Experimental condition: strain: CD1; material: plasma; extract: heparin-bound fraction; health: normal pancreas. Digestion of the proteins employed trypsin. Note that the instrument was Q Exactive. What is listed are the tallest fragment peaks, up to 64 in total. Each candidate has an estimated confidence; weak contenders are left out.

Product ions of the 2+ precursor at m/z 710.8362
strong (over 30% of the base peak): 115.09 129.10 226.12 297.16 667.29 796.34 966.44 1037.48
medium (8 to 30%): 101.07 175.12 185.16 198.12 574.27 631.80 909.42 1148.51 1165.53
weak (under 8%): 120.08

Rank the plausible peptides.
SAPQAGLEANFC(cam)R
Posterior probability: 99%

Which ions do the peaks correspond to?
101.07 Imm-Q; 120.08 Imm-F; 175.12 y1; 198.12 internal PQ-CO; 226.12 internal PQ; 297.16 internal APQ; 574.27 y10-H2O²⁺; 631.80 y11²⁺; 667.29 y5; 796.34 y6; 909.42 y7; 966.44 y8; 1037.48 y9; 1148.51 y10-NH3; 1165.53 y10

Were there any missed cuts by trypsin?
No site was missed.

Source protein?
Hepatocyte growth factor-like protein (Mst1, P26928), residues 417 to 429.